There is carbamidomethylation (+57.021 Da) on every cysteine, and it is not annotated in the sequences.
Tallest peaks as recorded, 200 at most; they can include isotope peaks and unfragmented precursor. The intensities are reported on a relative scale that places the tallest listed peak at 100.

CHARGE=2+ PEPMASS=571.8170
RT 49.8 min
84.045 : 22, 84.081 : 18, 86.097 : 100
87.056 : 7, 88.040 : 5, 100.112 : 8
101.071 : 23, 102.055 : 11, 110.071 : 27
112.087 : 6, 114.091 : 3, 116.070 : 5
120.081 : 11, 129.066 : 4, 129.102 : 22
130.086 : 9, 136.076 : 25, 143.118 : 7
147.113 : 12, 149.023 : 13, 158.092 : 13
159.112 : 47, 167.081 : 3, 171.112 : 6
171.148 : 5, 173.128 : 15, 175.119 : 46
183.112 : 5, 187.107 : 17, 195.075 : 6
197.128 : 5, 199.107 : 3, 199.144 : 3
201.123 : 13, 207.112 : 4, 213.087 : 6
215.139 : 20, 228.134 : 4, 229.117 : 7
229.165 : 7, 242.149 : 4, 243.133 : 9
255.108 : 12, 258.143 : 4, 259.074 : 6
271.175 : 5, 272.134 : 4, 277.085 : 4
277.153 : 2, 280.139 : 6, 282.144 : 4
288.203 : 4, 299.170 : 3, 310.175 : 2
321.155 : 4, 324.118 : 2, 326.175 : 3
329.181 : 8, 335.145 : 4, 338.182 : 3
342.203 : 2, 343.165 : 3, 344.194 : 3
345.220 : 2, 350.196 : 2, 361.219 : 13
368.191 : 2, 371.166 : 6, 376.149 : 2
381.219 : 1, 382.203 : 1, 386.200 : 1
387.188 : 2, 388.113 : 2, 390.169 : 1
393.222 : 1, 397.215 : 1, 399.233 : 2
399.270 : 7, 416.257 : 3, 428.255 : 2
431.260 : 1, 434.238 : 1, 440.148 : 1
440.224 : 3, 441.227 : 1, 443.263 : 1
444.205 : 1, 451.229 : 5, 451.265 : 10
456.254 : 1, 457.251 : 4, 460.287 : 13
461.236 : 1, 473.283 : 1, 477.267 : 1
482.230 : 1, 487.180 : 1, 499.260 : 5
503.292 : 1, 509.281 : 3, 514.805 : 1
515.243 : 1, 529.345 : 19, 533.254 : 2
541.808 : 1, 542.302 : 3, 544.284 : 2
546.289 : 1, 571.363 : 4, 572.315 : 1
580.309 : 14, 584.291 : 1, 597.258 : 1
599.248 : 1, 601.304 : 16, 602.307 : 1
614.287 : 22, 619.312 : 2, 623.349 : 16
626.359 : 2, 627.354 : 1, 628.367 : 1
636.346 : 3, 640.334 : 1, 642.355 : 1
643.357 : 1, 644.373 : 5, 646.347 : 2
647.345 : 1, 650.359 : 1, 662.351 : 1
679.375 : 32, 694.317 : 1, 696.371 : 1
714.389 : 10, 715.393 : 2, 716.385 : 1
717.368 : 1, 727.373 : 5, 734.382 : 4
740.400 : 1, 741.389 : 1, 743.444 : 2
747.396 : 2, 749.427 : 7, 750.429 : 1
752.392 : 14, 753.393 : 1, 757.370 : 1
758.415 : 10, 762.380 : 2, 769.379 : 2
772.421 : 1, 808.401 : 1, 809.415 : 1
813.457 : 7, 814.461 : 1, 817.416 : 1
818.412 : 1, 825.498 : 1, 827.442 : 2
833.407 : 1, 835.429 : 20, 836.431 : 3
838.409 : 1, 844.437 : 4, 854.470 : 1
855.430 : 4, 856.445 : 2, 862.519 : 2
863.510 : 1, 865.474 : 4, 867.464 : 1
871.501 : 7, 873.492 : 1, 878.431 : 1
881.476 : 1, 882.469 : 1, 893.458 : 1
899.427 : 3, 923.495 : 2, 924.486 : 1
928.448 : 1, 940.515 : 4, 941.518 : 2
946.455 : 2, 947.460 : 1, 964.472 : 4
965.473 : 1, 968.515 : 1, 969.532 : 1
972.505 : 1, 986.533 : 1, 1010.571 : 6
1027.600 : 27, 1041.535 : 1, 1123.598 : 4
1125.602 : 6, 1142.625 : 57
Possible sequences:
1. DRLNDIQLR, 0.99
Precursor error: -0.8 ppm | Share of listed intensity explained: 37% | Cleavages seen: 8 of 8 | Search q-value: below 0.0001 | Protein match: Putative transmembrane transport protein (G4V9Y3) | Measured neutral mass: 1141.619 Da
Identified fragments:
- immonium L/I, 86.097
- p, 1142.625
- y1, 175.119
- y8, 1027.600
- immonium Q, 101.071
- b5, 614.287
- immonium Q-NH3, 84.045
- y4, 529.345
- y1-NH3, 158.092
- b2-NH3, 255.108
- y6, 758.415
- immonium N, 87.056
- y7, 871.501
- y8-NH3, 1010.571
- immonium R-NH3, 112.087
- b4, 499.260
- a1, 88.040
- y5, 644.373
- y2-NH3, 271.175
- b6, 727.373
- b7, 855.430
- y2, 288.203
- a8, 940.515
- b2, 272.134
- y3, 416.257
- y3-NH3, 399.233
- a8 isotope, 941.518
- y5-H2O, 626.359
- b3-NH3, 368.191
- b4-NH3, 482.230
- y6-NH3, 741.389
- b5-NH3, 597.258
- y6-H2O, 740.400
- y7-NH3, 854.470
- b8, 968.515
- b7-NH3, 838.409

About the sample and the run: Organism of origin: Schistosoma mansoni. Recorded for this sample: material: male head; time: adult, 45 days after mouse infection; sex: male. The protease used was trypsin.